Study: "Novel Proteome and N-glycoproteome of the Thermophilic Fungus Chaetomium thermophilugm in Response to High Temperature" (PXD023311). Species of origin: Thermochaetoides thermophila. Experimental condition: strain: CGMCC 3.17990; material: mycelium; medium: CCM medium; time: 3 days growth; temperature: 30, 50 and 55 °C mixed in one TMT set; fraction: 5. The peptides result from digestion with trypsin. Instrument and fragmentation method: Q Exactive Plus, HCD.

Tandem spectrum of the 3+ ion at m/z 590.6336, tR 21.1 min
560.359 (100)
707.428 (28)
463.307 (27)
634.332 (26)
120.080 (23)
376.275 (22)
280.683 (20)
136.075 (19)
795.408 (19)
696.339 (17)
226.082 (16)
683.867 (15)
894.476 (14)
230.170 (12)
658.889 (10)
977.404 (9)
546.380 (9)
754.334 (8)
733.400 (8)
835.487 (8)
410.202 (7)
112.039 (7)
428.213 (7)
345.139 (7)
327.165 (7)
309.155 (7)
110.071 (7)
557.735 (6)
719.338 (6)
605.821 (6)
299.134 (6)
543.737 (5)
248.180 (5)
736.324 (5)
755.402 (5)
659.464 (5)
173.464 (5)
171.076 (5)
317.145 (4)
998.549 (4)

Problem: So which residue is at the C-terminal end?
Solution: The residue is lysine (K).

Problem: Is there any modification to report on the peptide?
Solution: Yes, the peptide has acetylation on the N-terminus and a TMT 6/10/11-plex tag on K13.

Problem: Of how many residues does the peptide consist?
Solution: Residues: 13.

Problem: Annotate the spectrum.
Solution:
376.275,y1
463.307,y2
560.359,y3
280.683,y3²⁺
707.428,y4
835.487,y5
998.549,y6
345.139,b3
605.821,y8-NH3²⁺
226.082,b2-H2O
754.334,b7-H2O
317.145,a3
309.155,int PTQ-H2O
327.165,int PTQ
428.213,int TPTQ
719.338,int PTQTYQ
120.080,imm. F
136.075,imm. Y
230.170,whole tag

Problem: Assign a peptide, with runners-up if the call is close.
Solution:
1. (ac)-SNTPTQTYQFPSK(tmt) | 99%

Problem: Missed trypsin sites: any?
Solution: The peptide contains none.

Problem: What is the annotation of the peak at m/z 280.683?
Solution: m/z 280.683 is labelled y3²⁺, which refers to the last 3 residues (PSK), charge 2+.

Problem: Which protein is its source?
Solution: NADH-ubiquinone oxidoreductase-like protein (CTHT_0011100, G0S0S8, Chaetomium thermophilum), residues 2 to 14.